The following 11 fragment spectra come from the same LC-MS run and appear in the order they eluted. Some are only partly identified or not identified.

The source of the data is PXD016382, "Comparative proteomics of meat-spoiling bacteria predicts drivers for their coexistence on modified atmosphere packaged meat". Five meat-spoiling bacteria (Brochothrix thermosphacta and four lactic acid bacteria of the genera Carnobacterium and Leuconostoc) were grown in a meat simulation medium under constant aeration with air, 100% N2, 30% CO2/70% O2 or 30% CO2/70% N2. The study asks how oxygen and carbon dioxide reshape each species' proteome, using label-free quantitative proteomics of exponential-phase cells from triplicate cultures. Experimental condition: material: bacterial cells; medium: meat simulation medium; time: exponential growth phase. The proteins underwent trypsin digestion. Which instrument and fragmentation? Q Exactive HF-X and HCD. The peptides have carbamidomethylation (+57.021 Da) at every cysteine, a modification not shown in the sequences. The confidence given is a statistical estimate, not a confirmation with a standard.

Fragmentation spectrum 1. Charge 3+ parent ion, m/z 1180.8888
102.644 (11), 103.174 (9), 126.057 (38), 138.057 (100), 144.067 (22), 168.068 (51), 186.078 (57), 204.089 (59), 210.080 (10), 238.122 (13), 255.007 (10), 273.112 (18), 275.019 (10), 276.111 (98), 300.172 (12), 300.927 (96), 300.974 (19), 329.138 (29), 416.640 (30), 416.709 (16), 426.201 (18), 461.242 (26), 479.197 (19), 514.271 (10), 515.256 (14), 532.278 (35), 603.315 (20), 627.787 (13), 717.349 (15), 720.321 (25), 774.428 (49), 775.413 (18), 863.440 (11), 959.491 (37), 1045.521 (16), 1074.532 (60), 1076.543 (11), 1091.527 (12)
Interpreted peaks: no ion series assigned
Peptide: no confident match

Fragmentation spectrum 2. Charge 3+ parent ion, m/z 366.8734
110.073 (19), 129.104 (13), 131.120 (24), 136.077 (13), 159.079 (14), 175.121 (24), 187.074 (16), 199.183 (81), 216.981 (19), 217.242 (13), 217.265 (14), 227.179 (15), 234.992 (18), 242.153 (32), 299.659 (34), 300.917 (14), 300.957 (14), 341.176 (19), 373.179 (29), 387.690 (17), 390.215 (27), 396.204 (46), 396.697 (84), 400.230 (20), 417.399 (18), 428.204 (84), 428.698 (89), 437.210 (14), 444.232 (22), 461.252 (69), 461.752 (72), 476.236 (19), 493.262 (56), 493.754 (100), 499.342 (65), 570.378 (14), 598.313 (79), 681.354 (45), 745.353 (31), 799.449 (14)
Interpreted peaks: no ion series assigned
Peptide: not identified

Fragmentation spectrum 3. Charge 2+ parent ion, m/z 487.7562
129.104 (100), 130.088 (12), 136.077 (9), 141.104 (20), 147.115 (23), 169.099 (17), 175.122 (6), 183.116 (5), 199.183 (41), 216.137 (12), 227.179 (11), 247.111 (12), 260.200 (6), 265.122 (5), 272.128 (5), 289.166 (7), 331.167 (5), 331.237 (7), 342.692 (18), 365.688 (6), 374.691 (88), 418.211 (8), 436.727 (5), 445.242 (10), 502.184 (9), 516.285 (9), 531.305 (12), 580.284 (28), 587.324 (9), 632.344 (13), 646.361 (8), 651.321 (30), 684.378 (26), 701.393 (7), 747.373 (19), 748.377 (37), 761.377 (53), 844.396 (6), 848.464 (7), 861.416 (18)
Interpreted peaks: 175.122 y1+ +R, 289.166 y2+ +N, 418.211 y3+ +E, 632.344 y5+ +TI, 747.373 y6+ +D, 861.416 y7+ +N, 844.396 y7-NH3+
Peptide: INDTIENR (prob. 90%)
Modified residues: none
Theoretical neutral mass: 973.4829 Da
Mass error: +15.3 ppm

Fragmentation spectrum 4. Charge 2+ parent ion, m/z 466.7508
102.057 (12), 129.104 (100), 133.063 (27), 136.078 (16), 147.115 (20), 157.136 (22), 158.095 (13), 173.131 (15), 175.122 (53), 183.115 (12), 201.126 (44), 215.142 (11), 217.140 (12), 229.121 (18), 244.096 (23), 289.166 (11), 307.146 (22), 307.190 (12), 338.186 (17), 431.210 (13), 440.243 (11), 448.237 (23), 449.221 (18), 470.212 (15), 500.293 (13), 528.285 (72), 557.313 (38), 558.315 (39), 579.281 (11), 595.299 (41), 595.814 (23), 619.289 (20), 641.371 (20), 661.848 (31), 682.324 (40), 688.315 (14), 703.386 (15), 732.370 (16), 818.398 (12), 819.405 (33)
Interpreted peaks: 175.122 y1+ +R, 289.166 y2+ +N, 619.289 y5+ +NTD, 732.370 y6+ +L, 819.405 y7+ +S, 201.126 b2+ +IS, 158.095 y1-NH3+, 183.115 b2-H2O+, 173.131 a2+
Peptide: ISLNTDNR (prob. 90%)
Modified residues: none
Theoretical neutral mass: 931.4723 Da
Mass error: +15.8 ppm

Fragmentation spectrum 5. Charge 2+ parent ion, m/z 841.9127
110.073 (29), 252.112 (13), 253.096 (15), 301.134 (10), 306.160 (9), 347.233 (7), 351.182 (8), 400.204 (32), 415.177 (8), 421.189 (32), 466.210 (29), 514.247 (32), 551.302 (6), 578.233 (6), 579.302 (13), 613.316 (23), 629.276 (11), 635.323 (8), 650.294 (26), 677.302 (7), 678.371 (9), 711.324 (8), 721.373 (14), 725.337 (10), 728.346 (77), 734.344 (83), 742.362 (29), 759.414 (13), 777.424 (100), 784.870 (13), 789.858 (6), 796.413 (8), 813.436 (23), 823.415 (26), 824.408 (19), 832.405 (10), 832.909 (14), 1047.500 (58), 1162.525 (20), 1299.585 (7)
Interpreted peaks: no ion series assigned
Peptide: unassigned

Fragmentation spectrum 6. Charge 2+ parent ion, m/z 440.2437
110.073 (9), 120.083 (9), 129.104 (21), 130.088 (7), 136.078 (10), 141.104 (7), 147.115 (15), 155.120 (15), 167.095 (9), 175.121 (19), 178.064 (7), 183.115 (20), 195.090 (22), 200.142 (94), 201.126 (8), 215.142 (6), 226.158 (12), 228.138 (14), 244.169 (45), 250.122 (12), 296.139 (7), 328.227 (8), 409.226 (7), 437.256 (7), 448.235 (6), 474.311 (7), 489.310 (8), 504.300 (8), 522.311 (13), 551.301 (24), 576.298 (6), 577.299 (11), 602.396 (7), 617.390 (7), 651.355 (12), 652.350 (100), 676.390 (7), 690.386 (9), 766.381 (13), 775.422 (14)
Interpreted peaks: 175.121 y1+ +R, 551.301 y5+, 652.350 y6+ +T, 228.138 b2+ +NI, 200.142 a2+, 120.083 imm. F
Peptide: NITGTAFR (prob. 25%)

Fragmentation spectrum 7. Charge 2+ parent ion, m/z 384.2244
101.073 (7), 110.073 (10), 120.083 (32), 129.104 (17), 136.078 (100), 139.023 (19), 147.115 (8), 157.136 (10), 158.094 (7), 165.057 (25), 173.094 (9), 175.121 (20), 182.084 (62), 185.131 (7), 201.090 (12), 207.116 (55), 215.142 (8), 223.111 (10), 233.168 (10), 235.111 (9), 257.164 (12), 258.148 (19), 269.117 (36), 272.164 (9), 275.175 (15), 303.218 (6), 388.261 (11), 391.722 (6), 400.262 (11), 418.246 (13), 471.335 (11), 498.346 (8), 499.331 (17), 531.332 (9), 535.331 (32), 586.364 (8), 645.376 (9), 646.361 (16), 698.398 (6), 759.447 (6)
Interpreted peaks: no ion series assigned
Peptide: no peptide assigned

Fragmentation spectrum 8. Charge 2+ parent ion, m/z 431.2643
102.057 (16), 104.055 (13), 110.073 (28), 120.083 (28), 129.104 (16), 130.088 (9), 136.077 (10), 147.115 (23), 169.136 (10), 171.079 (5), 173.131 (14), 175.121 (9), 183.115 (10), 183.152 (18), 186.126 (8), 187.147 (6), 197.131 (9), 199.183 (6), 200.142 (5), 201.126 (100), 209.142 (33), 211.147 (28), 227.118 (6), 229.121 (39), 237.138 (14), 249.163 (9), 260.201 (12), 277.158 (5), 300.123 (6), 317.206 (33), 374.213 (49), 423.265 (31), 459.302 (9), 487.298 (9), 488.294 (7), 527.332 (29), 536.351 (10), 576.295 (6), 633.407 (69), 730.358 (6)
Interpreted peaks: 147.115 y1+ +K, 423.265 y3+ +IY, 536.351 y4+ +L, 633.407 y5+ +P, 317.206 y5++, 229.121 b2+ +VE, 129.104 y1-H2O+, 130.088 y1-NH3+, 201.126 a2+, 183.152 internal PL-CO, 211.147 internal PL, 249.163 internal IY-CO, 277.158 internal IY, 487.298 internal PLIY, 102.057 imm. E, 136.077 imm. Y
Peptide: VEPLIYK (prob. 65%)

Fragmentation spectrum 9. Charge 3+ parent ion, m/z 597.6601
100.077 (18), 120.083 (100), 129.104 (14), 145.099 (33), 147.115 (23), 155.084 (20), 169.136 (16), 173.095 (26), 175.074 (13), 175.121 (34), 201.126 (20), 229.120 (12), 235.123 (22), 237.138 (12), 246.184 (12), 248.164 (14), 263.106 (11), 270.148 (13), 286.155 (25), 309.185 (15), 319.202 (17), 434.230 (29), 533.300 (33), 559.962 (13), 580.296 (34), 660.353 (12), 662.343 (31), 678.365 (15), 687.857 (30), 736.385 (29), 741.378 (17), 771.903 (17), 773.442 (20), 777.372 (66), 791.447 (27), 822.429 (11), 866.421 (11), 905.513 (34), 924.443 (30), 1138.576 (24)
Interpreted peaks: 147.115 y1+ +K, 246.184 y2+ +V, 741.378 y13++, 434.230 y7-H2O++, 120.083 imm. F
Peptide: IPVVSGHSESIYFEVK (prob. 35%)

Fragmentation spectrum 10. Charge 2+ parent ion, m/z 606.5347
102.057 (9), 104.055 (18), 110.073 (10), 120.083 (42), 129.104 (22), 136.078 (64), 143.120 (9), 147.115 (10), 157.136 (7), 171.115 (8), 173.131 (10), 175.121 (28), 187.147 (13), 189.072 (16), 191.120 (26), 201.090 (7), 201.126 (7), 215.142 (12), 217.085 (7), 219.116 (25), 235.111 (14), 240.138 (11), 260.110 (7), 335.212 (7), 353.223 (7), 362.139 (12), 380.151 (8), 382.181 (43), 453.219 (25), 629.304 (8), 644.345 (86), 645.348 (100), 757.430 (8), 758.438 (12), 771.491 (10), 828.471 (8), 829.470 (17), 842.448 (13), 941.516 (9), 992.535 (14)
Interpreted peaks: no ion series assigned
Peptide: not identified

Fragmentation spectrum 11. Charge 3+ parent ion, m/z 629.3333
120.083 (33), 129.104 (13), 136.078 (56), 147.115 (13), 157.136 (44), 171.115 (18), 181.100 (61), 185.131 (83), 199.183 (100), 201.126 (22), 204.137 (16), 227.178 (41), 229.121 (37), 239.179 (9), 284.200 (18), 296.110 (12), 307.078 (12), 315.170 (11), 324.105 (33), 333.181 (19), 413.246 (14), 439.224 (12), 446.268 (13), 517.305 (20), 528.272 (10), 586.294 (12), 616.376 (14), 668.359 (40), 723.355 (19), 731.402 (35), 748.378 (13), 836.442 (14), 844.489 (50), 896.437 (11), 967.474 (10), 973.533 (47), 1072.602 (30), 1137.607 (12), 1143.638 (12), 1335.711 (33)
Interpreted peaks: no ion series assigned
Peptide: not identified